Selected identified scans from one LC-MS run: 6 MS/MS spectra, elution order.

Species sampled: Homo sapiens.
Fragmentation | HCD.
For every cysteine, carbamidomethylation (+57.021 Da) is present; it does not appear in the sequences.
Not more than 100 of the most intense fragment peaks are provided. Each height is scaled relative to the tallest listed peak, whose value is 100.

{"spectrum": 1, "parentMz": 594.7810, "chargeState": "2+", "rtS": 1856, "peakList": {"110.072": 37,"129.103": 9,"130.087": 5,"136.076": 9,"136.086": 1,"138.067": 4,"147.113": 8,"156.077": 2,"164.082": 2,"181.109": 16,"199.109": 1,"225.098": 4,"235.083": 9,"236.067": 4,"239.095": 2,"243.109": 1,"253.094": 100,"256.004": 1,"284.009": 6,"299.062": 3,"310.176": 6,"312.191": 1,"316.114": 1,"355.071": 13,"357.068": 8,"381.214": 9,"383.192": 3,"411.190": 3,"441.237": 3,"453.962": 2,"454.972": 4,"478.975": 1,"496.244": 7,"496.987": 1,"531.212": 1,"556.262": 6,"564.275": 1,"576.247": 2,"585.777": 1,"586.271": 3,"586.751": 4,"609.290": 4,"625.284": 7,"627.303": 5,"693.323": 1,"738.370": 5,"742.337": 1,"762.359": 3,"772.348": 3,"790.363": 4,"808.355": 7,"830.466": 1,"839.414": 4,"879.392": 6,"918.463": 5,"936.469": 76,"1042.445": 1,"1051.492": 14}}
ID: HDPTIEDAYK
Probability correct: 99%
Not ruled out: none close
Precursor mass error: +1.3 ppm
Residues the ladder does not order: none
Fragment matches:
immonium H: 110.072
y1-H2O+: 129.103
y1-NH3+: 130.087
immonium Y: 136.076
y1+: 147.113
internal PT: 199.109
a2+: 225.098
b2-H2O+: 235.083
b2+: 253.094
y2+: 310.176
internal PTI: 312.191
internal EDA: 316.114
y3+: 381.214
internal PTIE: 441.237
y4+: 496.244
internal PTIED: 556.262
b5+: 564.275
precursor-H2O++: 585.777
precursor-NH3++: 586.271
y5+: 625.284
internal PTIEDA: 627.303
b6+: 693.323
y6+: 738.370
b7+: 808.355
y7+: 839.414
b8+: 879.392
y8-H2O+: 918.463
y8+: 936.469
b9+: 1042.445
y9+: 1051.492

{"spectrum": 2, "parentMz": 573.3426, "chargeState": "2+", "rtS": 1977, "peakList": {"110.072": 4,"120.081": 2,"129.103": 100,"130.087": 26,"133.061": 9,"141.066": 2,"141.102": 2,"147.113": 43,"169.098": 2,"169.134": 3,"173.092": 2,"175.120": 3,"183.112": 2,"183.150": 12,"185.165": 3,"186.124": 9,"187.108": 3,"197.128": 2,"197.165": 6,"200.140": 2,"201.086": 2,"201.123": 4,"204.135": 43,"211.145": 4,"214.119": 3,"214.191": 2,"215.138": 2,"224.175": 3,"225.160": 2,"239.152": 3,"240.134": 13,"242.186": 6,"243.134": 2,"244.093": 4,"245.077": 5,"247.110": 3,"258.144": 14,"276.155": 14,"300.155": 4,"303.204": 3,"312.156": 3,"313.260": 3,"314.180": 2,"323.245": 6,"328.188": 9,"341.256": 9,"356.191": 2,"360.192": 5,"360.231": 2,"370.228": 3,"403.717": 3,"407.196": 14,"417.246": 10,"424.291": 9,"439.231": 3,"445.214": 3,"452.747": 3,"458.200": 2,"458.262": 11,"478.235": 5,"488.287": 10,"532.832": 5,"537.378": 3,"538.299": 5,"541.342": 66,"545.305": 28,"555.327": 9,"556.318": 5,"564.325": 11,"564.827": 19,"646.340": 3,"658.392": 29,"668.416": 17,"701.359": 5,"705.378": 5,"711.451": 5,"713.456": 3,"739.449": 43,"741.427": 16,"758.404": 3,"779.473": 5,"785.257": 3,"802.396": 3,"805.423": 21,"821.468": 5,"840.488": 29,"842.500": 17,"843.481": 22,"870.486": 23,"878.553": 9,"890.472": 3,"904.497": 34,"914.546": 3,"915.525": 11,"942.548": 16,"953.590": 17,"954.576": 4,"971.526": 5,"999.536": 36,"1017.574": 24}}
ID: KLVM[Oxidation]LGAGGVGK
Probability correct: 99%
Not ruled out: none close
Precursor mass error: +6.0 ppm
Residues the ladder does not order: none
Fragment matches:
y1-H2O+: 129.103
y1-NH3+: 130.087
y1+: 147.113
y2-H2O+: 186.124
y2-NH3+: 187.108
y2+: 204.135
internal GGV: 214.119
a2+: 214.191
b2-H2O+: 224.175
b2-NH3+: 225.160
b2+: 242.186
y3+: 303.204
a3+: 313.260
b3-H2O+: 323.245
b3+: 341.256
y4+: 360.231
y5+: 417.246
b4-CH4SO+: 424.291
y10++: 452.747
b4+: 488.287
b5-CH4SO+: 537.378
precursor-CH4SO++: 541.342
y7+: 545.305
precursor-NH3++: 564.827
b6+: 658.392
y9-CH4SO+: 741.427
y9+: 805.423
b9+: 843.481
b10-CH4SO+: 878.553
y10+: 904.497
a10+: 914.546
b10+: 942.548
y11+: 1017.574

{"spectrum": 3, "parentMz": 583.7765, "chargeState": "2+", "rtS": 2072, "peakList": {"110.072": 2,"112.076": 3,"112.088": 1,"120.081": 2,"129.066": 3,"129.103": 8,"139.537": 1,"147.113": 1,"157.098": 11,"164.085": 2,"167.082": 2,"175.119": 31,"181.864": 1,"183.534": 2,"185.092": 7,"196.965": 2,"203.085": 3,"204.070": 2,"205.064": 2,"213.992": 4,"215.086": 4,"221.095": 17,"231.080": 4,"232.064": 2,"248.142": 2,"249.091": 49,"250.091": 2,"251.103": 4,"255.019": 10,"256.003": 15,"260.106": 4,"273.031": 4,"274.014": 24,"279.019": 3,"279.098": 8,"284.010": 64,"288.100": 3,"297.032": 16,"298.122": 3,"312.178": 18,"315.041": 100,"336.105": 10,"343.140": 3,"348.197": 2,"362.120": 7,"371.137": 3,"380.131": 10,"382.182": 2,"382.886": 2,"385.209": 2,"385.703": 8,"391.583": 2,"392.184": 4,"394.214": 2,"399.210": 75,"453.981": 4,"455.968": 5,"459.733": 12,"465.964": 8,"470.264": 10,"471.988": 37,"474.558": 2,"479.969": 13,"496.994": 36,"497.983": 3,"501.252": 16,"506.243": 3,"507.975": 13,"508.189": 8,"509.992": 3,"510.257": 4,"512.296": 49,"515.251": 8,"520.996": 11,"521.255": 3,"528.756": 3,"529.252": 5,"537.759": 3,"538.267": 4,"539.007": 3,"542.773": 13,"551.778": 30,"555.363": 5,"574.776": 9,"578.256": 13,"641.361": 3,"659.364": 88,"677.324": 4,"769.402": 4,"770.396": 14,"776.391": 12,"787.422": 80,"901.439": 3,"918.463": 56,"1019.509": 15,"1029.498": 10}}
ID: M[Oxidation]TMQFISHR
Probability correct: 99%
Not ruled out: none close
Precursor mass error: +1.0 ppm
Residues the ladder does not order: none
Fragment matches:
immonium H: 110.072
immonium R-NH3: 112.088
immonium F: 120.081
y1+: 175.119
b2-CH4SO+: 185.092
a2+: 221.095
b2-H2O+: 231.080
b2+: 249.091
internal MQ: 260.106
y2+: 312.178
b3-H2O+: 362.120
b3+: 380.131
y3-NH3+: 382.182
y6-H2O++: 385.209
y6-NH3++: 385.703
y6++: 394.214
y3+: 399.210
y7++: 459.733
y8-H2O++: 501.252
b4+: 508.189
y8++: 510.257
y4+: 512.296
precursor-CH4SO++: 551.778
precursor-H2O++: 574.776
y5+: 659.364
y6-NH3+: 770.396
y6+: 787.422
y7-NH3+: 901.439
y7+: 918.463
y8+: 1019.509

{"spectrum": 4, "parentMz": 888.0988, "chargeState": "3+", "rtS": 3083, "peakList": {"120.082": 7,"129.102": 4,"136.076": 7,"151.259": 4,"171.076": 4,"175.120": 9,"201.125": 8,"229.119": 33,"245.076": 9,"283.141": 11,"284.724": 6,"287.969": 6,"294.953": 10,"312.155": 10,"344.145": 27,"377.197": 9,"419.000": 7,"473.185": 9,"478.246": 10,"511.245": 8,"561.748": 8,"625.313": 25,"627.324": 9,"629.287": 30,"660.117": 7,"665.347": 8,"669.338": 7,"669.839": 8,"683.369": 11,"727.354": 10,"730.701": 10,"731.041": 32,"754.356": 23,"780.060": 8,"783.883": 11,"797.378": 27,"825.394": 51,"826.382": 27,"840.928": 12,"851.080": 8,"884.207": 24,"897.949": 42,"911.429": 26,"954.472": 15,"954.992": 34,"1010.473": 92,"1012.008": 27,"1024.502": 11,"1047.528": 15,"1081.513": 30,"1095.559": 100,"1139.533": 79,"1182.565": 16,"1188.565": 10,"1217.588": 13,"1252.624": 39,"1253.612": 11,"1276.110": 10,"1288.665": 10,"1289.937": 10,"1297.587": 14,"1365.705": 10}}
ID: RIDDEPANLDILDTAGQAEFTAMR
Probability correct: 99%
Not ruled out: none close
Precursor mass error: +1.5 ppm
Residues the ladder does not order: R1-E5, P6-A7, G16-Q17, A22-M23
Fragment matches:
immonium F: 120.082
y1+: 175.120
internal ID-CO: 201.125
internal ID: 229.119
internal DE: 245.076
internal PAN: 283.141
internal IDD: 344.145
y3+: 377.197
y4+: 478.246
y5+: 625.313
b5+: 629.287
y6+: 754.356
b7+: 797.378
y7+: 825.394
b8+: 911.429
y9+: 1010.473
b9+: 1024.502
y10+: 1081.513
b10+: 1139.533
y11+: 1182.565
b11+: 1252.624
y12+: 1297.587
b12+: 1365.705

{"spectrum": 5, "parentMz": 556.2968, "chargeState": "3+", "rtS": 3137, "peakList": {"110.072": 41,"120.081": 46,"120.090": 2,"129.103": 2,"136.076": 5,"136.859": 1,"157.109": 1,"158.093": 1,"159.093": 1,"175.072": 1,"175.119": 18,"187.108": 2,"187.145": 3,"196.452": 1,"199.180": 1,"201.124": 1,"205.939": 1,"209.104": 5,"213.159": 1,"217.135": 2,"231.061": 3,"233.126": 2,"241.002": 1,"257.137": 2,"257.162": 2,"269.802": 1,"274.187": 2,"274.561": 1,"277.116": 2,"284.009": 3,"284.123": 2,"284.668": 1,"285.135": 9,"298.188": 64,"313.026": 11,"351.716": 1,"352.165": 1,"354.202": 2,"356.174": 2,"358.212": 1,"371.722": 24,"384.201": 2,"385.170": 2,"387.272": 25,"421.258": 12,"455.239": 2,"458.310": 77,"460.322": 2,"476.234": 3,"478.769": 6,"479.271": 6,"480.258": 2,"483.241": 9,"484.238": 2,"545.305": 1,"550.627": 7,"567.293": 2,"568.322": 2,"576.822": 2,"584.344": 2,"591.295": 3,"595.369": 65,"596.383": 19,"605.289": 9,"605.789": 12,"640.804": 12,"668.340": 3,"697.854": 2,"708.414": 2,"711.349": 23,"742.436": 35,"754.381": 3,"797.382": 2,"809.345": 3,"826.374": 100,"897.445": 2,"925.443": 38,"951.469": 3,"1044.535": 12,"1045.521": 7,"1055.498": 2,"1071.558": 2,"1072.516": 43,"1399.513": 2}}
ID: RYYIDDVFHALVR
Probability correct: 99%
Not ruled out: none close
Precursor mass error: +3.5 ppm
Residues the ladder does not order: R1-Y3
Fragment matches:
immonium H: 110.072
immonium F: 120.081
immonium Y: 136.076
y1-H2O+: 157.109
y1-NH3+: 158.093
y1+: 175.119
internal HA: 209.104
internal LV: 213.159
internal DD: 231.061
y2-NH3+: 257.162
y2+: 274.187
internal FH: 285.135
y5++: 298.188
b5++: 356.174
y6++: 371.722
internal VFH: 384.201
y3+: 387.272
y7++: 421.258
a3+: 455.239
y4+: 458.310
y8++: 478.769
y8++ isotope: 479.271
b3+: 483.241
precursor-NH3+++: 550.627
y5+: 595.369
b9++: 605.289
b9++ isotope: 605.789
b10++: 640.804
b5+: 711.349
y6+: 742.436
b6-NH3+: 809.345
b6+: 826.374
a7+: 897.445
b7+: 925.443
y9+: 1071.558
b8+: 1072.516

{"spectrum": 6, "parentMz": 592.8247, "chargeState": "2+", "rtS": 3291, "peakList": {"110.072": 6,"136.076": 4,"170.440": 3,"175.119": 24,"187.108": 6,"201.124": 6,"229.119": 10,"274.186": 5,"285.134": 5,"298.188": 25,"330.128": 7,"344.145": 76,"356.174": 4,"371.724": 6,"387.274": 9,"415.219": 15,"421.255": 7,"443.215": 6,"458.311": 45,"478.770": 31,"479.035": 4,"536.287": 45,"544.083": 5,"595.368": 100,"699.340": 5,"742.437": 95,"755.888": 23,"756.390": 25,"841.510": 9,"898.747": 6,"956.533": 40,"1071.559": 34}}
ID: IDDVFHALVR
Probability correct: 99%
Not ruled out: none close
Precursor mass error: -0.1 ppm
Residues the ladder does not order: none
Fragment matches:
immonium H: 110.072
y1+: 175.119
a2+: 201.124
b2+: 229.119
y2+: 274.186
internal FH: 285.134
y5++: 298.188
internal DDV: 330.128
b3+: 344.145
internal FHA: 356.174
y6++: 371.724
y3+: 387.274
a4+: 415.219
y7++: 421.255
b4+: 443.215
y4+: 458.311
y8++: 478.770
y9++: 536.287
y5+: 595.368
y6+: 742.437
y7+: 841.510
y8+: 956.533
y9+: 1071.559